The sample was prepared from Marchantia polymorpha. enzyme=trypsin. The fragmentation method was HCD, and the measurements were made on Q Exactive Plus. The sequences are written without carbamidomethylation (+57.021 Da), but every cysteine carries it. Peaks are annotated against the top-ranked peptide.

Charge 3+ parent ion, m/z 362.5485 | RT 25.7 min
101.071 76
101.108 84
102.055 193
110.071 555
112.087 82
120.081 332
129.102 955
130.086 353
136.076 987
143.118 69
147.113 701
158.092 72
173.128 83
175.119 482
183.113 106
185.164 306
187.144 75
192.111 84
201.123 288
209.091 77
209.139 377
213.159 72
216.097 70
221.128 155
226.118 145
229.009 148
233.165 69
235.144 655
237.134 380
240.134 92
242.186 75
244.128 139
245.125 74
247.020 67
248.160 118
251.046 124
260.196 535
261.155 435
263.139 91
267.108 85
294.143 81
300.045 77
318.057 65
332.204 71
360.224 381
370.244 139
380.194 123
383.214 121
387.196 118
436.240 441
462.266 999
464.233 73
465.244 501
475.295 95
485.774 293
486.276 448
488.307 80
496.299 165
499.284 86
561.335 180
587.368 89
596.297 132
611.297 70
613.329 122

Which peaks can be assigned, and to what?
147.113 -> y1 +K | 261.155 -> y2 +N | 360.224 -> y3 +V | 370.244 -> b3 +KQL | 499.284 -> b4 +E | 613.329 -> b5 +N | 129.102 -> y1-H2O | 130.086 -> y1-NH3 | 244.128 -> y2-NH3 | 240.134 -> b2-NH3 | 120.081 -> b2-H2O^2 | 596.297 -> b5-NH3 | 101.108 -> a1 | 101.071 -> immonium Q | 102.055 -> immonium E

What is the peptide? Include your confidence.
KQLENIVNK
ID confidence: 99%

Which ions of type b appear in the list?
b3, b4 and b5.

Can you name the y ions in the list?
y1, y2 and y3.

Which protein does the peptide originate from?
Uncharacterized protein (AXG93_1278s1010, A0A176WS24), residues 153 to 161; it is shared, with other genes numbering 1.